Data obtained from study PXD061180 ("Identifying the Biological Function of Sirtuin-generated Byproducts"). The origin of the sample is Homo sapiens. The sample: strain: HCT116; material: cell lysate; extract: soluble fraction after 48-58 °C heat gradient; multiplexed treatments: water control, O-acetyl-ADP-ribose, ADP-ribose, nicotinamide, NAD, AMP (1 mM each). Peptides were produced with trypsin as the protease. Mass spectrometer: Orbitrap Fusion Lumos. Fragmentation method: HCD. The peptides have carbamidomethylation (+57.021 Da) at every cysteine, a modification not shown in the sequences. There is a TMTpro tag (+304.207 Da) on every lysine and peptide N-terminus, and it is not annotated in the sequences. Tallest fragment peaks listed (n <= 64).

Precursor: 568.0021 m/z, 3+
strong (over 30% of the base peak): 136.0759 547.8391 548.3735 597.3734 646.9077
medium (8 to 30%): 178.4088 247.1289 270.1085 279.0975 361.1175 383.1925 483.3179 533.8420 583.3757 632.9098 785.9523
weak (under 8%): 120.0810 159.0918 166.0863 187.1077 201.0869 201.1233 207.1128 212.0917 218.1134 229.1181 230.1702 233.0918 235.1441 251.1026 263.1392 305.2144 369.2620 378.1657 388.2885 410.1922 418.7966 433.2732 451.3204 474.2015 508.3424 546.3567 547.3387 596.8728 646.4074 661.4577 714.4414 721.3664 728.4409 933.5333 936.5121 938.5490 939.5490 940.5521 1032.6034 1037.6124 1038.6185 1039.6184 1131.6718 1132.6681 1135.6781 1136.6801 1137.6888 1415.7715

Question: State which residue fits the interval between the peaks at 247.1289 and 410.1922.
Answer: Observed 163.0633, residue mass 163.0633, matched to tyrosine (Y).

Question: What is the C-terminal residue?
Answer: L/I (leucine or isoleucine).

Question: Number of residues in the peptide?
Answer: The peptide is 9 residues long.

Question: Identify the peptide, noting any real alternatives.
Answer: KVEEVVYDL, 99%

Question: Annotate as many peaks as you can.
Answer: 136.0759 Y immonium | 229.1181 y2-H2O | 235.1441 internal VY-CO | 247.1289 y2 | 251.1026 internal YD-CO | 263.1392 internal VY | 279.0975 internal YD | 305.2144 whole tag | 369.2620 b1++ | 378.1657 internal VYD | 410.1922 y3 | 418.7966 b2++ | 483.3179 b3++ | 547.8391 b4++ | 597.3734 b5++ | 646.9077 b6++ | 728.4409 b7++ | 785.9523 b8++

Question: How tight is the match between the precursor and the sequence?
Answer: The computed m/z is 568.0021; the error is therefore -0.1 ppm.

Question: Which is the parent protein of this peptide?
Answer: Translin (TSN, Q15631), residues 204 to 212.

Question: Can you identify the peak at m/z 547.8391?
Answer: The signal at m/z 547.8391 corresponds to b4++, namely the first 4 residues (KVEE), charge 2+.